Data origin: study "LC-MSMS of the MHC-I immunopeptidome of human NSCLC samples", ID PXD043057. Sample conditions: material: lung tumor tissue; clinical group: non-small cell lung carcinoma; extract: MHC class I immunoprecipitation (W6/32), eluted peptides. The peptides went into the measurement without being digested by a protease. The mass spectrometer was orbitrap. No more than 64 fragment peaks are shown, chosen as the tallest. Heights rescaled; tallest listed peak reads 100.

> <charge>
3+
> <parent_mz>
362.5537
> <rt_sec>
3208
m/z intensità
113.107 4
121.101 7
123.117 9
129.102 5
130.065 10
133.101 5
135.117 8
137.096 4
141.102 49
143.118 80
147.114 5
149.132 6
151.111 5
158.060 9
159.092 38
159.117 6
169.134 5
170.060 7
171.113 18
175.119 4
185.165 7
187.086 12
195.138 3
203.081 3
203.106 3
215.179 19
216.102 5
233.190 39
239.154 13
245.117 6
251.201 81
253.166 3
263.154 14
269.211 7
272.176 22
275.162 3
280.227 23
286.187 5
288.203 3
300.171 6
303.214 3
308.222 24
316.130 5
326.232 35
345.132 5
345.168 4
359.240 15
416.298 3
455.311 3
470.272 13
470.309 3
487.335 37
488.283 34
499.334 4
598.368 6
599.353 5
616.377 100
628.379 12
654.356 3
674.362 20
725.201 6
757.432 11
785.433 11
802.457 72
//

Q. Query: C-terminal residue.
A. That is lysine (K).

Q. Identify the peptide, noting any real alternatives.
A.
#1 AVLWEALRK: 99%

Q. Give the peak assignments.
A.
y1-H2O 129.102
a2 143.118
y1 147.114
immonium W 159.092
b2 171.113
int(LW-CO) 272.176
y2-NH3 286.187
int(LW) 300.171
y2 303.214
int(WE) 316.130
y3 416.298
b4 470.272
y4-NH3 470.309
y4 487.335
y5-H2O 598.368
y5-NH3 599.353
y5 616.377
y6-NH3 785.433
y6 802.457

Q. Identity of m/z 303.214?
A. The peak at m/z 303.214 is assigned to y2, which represents the last 2 residues (RK), charge 1+.

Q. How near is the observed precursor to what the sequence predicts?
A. m/z (calc) = 362.5537; error = 0.0 ppm.

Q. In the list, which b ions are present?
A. b2 and b4.